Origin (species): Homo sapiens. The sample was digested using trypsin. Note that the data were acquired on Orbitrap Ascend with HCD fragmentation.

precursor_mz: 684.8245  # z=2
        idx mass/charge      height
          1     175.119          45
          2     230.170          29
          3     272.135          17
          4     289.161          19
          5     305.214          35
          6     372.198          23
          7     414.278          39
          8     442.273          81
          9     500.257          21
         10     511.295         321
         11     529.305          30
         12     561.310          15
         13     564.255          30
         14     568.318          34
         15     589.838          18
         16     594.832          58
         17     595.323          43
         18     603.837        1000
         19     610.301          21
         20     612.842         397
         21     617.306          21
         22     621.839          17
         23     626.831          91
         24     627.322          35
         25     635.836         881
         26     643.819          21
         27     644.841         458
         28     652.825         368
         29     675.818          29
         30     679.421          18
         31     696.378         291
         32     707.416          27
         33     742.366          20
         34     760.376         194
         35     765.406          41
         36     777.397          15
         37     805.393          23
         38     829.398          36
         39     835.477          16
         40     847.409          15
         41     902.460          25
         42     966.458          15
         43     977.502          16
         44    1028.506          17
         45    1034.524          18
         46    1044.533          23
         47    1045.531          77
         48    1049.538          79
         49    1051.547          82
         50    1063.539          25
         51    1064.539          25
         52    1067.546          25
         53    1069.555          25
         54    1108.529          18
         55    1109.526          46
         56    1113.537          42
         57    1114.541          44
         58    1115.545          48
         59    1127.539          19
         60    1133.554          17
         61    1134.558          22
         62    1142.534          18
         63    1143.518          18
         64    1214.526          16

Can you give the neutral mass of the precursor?
Subtract 1.00728 from the m/z and multiply the result by 2: 1367.634 Da.

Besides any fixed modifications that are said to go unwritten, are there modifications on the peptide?
Yes, this peptide has a TMTpro tag on the N-terminus, phosphorylation on S2 and oxidation on M6.

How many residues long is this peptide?
A total of 8 residues.

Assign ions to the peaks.
y1+ 175.12
y2-NH3+ 272.14
y2+ 289.16
cleaved tag 305.21
y3-CH4SO+ 372.20
a1+ 414.28
b1+ 442.27
y4-CH4SO+ 500.26
b2-H3PO4+ 511.30
y4+ 564.26
precursor-H3PO4++ 635.84
precursor-CH4SO++ 652.83
precursor-H2O++ 675.82
y6-CH4SO+ 696.38
b4-H3PO4+ 707.42
y6+ 760.38
a4+ 777.40
b4+ 805.39
y7-H3PO4+ 829.40
b5-H3PO4+ 835.48

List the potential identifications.
[+304.2071]-HS[+79.9663]PVQM[+15.9949]NR
Confidence: high

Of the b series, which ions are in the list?
b1 and b4.

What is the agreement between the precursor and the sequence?
theoretical_mz=684.8244; error=+0.2 ppm.

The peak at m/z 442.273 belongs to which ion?
Ion b1+ is the peak at m/z 442.273: the first residue (H), charge 1+.

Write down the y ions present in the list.
y1, y2, y4 and y6.